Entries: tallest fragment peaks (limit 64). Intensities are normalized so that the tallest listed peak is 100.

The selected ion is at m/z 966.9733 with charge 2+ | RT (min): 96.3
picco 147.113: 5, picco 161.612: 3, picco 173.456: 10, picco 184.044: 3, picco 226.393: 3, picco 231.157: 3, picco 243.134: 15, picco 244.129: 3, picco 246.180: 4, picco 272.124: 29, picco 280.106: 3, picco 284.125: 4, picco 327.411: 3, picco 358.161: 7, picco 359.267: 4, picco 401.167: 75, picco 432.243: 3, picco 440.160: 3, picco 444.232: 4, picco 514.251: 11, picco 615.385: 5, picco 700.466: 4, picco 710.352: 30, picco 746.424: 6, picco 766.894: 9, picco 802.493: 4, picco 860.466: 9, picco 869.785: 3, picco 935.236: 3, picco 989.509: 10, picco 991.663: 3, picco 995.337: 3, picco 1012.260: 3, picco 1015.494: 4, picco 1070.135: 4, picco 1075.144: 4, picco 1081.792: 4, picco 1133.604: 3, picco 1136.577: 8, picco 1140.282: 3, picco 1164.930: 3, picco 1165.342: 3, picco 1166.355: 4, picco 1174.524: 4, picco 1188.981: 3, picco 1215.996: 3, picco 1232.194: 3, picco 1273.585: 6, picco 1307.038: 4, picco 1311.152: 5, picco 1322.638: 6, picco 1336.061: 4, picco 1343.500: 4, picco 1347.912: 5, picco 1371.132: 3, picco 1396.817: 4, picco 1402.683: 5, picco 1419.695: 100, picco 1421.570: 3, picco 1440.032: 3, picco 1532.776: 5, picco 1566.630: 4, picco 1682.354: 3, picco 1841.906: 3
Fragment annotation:
147.113: y1 +K
246.180: y2 +V
359.267: y3 +L
615.385: y6 +GAQ
746.424: y7 +M
860.466: y8 +N
989.509: y9 +E
1136.577: y10 +F
1322.638: y12 +DA
1419.695: y13 +P
710.352: y13^2+
1532.776: y14 +L
766.894: y14^2+
272.124: b2 +[Carbamyl]-DI
401.167: b3 +E
514.251: b4 +L
244.129: a2
243.134: int(IE)
284.125: int(PDA)
Peptide: [Carbamyl]-DIELPDAFENMGAQLVK, fairly confident
Calculated mass: 1931.9299 Da
Error: +1.1 ppm
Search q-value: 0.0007
Organism: Dehalococcoides mccartyi
Precursor neutral mass: 1931.932 Da

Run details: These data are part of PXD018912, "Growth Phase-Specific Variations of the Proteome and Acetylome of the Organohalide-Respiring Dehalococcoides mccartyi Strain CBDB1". The sample was obtained from Dehalococcoides mccartyi CBDB1. The study examines how the proteome and the lysine acetylome of the organohalide-respiring bacterium Dehalococcoides mccartyi strain CBDB1 change across growth phases when it grows on 1,2,3-trichlorobenzene. Triplicate cultures were harvested in exponential and stationary phase. A second experiment also covered the inoculum and a control culture without electron acceptor, alongside transcript quantification of reductive dehalogenase genes. Sample conditions: strain: CBDB1; material: cells; medium: carbonate-buffered synthetic medium with acetate, hydrogen and 1,2,3-trichlorobenzene. Enzymatic digestion was performed using trypsin.